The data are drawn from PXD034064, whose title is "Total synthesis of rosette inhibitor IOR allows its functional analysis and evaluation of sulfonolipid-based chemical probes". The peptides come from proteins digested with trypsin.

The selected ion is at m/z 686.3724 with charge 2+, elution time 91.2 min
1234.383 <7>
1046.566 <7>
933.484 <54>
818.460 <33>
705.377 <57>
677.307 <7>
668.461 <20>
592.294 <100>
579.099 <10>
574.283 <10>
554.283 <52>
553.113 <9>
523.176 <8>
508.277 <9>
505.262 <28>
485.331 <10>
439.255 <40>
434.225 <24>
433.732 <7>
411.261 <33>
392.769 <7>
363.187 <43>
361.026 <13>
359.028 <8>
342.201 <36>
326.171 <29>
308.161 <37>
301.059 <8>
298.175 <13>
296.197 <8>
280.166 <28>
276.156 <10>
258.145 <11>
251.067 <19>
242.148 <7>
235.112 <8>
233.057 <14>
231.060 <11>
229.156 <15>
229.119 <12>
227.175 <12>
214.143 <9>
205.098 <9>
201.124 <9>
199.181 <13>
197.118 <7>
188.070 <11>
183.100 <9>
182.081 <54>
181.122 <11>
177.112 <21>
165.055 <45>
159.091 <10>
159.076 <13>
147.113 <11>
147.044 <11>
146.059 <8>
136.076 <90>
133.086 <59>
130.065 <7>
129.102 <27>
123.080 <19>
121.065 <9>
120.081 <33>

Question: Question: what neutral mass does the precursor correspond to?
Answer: 1370.730 Da, i.e. (m/z − 1.00728) × 2.

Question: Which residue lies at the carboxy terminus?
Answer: K = lysine.

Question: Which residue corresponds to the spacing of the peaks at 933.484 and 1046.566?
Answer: A difference of 113.082 is observed; it matches leucine or isoleucine (L/I), residue mass 113.084.

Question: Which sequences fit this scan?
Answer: (pyro)-QTLLDLISAASEK
Estimated confidence: 99%

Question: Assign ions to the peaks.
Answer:
y(1)-H2O 129.10
y(1) 147.11
internal SA 159.08
internal LL-CO 199.18
internal IS 201.12
internal LL 227.18
internal LD 229.12
y(2)-H2O 258.15
y(2) 276.16
a(3) 298.18
b(3)-H2O 308.16
b(3) 326.17
internal LLD 342.20
y(3) 363.19
a(4) 411.26
y(4) 434.23
b(4) 439.26
y(5) 505.26
b(5) 554.28
y(6)-H2O 574.28
y(6) 592.29
y(7) 705.38
y(8) 818.46
y(9) 933.48
y(10) 1046.57

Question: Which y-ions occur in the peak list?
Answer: y1, y2, y3, y4, y5, y6, y7, y8, y9 and y10.